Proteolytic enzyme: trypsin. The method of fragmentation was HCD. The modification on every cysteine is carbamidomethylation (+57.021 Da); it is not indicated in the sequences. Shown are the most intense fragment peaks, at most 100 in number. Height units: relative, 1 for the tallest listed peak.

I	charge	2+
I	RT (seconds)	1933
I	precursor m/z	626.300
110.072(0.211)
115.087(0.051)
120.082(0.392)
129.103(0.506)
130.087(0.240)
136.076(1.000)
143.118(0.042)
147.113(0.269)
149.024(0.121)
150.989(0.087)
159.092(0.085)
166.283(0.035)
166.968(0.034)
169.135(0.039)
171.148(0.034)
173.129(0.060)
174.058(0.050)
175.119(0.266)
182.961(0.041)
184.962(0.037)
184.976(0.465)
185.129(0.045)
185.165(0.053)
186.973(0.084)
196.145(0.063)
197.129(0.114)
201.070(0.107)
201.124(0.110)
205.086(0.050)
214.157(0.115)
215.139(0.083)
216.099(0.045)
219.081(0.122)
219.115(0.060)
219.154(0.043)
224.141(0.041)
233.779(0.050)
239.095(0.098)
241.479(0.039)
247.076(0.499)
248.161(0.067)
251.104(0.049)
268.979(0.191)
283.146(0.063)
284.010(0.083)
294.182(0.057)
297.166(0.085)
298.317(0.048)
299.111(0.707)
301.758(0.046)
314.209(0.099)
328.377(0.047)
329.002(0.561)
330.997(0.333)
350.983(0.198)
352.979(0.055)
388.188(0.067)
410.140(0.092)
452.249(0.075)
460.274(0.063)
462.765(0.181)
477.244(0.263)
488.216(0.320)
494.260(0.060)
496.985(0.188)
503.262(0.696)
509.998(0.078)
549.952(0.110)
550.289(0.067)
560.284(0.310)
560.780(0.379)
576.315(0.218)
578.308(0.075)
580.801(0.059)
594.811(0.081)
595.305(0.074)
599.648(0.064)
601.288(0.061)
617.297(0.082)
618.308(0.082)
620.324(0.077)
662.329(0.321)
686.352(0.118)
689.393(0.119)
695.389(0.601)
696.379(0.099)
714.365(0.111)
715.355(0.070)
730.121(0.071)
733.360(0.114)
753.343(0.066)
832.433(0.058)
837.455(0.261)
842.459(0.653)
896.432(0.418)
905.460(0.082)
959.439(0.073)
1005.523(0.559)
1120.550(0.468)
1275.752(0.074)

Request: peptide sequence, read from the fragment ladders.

The neutral mass is 1250.585 Da for the 2+ precursor at m/z 626.300.

y ions: C-terminus first, starting mass water plus a proton (19.018):
y1 147.113: +128.095 = K
y2 248.161: +101.048 = T
y4 452.249: +204.088 = perhaps F + G (order unknown)
y6 695.389: +243.140 = perhaps D + K, or R + S (order unknown)
y7 842.459: +147.070 = F
y8 1005.523: +163.064 = Y
y9 1120.550: +115.027 = D
Delta (MH+ - last y): 131.04 = M

b ions, from the N-terminus, starting at a proton (1.007):
b2 247.076: +246.069 = perhaps D + M (order unknown)
b3 410.140: +163.064 = Y

From these steps alone: MDYF(243.140 Da)(204.088 Da)TK.

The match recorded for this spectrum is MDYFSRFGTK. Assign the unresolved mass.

SR weighs 243.133, for the gap of 243.140.
FG weighs 204.090, for the gap of 204.088.
The whole peptide comes to 1250.575 Da, against 1250.585 measured.

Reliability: 0.99
Assignments:
136.076 → immonium Y
503.262 → y8²⁺
842.459 → y7
695.389 → y6
1005.523 → y8
129.103 → y1-H2O
247.076 → b2
1120.550 → y9
120.082 → immonium F
560.780 → y9²⁺
147.113 → y1
130.087 → y1-NH3
219.081 → a2
410.140 → b3
617.297 → precursor-H2O²⁺
452.249 → y4
248.161 → y2
494.260 → y8-H2O²⁺